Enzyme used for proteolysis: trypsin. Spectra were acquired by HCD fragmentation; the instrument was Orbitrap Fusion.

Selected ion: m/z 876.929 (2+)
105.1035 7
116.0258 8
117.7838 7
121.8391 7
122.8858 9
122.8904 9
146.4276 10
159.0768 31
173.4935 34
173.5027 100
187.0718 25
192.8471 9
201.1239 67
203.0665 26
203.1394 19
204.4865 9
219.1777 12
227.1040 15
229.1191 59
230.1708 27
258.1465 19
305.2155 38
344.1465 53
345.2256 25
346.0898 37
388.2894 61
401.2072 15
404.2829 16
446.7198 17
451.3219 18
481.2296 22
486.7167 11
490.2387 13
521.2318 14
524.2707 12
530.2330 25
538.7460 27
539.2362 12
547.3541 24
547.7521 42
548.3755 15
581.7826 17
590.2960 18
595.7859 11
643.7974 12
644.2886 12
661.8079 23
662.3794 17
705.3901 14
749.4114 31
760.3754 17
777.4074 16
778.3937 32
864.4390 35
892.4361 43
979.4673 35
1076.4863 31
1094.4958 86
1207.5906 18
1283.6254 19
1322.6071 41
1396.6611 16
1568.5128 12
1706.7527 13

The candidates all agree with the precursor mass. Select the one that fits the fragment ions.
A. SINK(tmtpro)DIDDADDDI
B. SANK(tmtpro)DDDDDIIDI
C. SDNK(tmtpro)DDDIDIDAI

Option: C; peptide: SDNK(tmtpro)DDDIDIDAI.

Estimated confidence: 99%
Marked peaks: 203.0665 b2; 203.1394 y2; 305.2155 cleaved tag; 344.1465 int DDI; 346.0898 int DDD; 481.2296 b6-18^2; 490.2387 b6^2; 538.7460 b7-18^2; 539.2362 b7-17^2; 547.7521 b7^2; 595.7859 b8-17^2; 661.8079 b9^2; 662.3794 int DNK(tmtpro); 749.4114 b4; 777.4074 int DNK(tmtpro)D; 778.3937 int K(tmtpro)DDD; 864.4390 b5; 979.4673 b6; 1076.4863 b7-18; 1094.4958 b7; 1207.5906 b8; 1322.6071 b9